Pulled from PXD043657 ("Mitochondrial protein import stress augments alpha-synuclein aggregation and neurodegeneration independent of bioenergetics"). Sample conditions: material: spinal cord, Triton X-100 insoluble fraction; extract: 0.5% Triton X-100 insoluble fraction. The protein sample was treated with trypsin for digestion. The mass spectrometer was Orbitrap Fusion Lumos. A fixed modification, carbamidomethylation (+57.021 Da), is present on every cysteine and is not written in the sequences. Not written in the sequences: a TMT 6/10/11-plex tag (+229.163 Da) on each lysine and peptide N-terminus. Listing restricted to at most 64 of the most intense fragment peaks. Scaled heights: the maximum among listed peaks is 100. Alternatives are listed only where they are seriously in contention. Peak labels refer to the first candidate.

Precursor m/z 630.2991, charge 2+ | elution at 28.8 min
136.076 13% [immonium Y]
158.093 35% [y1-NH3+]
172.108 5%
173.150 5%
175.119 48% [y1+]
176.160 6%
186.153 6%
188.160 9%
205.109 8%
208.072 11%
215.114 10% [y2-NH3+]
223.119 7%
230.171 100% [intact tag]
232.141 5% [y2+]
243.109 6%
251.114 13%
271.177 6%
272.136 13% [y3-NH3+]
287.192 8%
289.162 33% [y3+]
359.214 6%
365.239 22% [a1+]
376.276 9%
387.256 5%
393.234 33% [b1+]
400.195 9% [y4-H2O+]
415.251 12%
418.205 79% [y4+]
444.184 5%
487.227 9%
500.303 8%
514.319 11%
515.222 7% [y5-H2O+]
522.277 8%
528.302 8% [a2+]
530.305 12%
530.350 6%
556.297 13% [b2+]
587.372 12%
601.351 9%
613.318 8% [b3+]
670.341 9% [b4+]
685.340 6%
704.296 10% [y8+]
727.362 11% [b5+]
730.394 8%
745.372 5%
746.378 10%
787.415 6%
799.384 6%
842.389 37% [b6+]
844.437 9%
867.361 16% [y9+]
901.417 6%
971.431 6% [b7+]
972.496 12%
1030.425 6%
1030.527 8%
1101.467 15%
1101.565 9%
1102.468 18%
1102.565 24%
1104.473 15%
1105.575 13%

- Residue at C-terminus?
  Arginine, written R.

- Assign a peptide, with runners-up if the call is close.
  YYGGGN[+0.9840]EGGR (confidence 0.99)

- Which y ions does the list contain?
  y1, y2, y3, y4, y8 and y9.

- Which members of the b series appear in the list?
  b1, b2, b3, b4, b5, b6 and b7.

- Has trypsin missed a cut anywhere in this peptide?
  None were missed.

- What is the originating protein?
  Heterogeneous nuclear ribonucleoprotein L (Hnrnpl, Q8R081), residues 47 to 56.